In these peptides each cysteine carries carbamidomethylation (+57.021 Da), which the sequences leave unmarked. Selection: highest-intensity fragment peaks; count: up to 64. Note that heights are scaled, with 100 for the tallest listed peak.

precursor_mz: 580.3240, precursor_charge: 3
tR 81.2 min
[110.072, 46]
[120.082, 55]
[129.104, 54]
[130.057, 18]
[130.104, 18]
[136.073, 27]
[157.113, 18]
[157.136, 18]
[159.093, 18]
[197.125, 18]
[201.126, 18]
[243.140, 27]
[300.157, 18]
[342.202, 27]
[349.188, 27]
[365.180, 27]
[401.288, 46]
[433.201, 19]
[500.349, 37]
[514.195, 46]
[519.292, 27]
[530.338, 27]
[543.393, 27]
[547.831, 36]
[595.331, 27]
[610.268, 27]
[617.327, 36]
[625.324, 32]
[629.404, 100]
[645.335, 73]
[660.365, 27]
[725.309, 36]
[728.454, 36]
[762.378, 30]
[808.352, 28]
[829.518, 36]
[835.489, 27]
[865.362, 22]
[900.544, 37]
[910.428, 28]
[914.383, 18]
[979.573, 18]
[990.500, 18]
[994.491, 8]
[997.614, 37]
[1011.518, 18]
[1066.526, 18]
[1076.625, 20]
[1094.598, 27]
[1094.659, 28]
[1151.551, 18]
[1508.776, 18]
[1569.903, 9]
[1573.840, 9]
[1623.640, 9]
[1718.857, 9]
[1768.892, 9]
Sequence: GPVEYVPPATVEVLLR
Posterior probability: 0.90
Competing matches: none close
Mass error: -9.4 ppm
Bond coverage: 8 of 15
Precursor neutral mass: 1737.950 Da
Stretches of unproven order: G1-V6, L14-R16
Labelled peaks:
342.202  int EVL
365.180  b4-H2O
401.288  y3
500.349  y4
547.831  y10²⁺
617.327  a6
629.404  y5
645.335  b6
728.454  y6
829.518  y7
900.544  y8
997.614  y9
1011.518  b10
1076.625  y10-H2O
1094.659  y10

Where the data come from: Sample organism: Cyprinus carpio. Experimental condition: material: skin mucus; treatment: Ichthyophthirius multifiliis exposure by cohabitation; time: 9 days post-exposure; group: exposed 9 days. Digestion of the proteins employed trypsin. Acquisition instrument: TripleTOF 5600.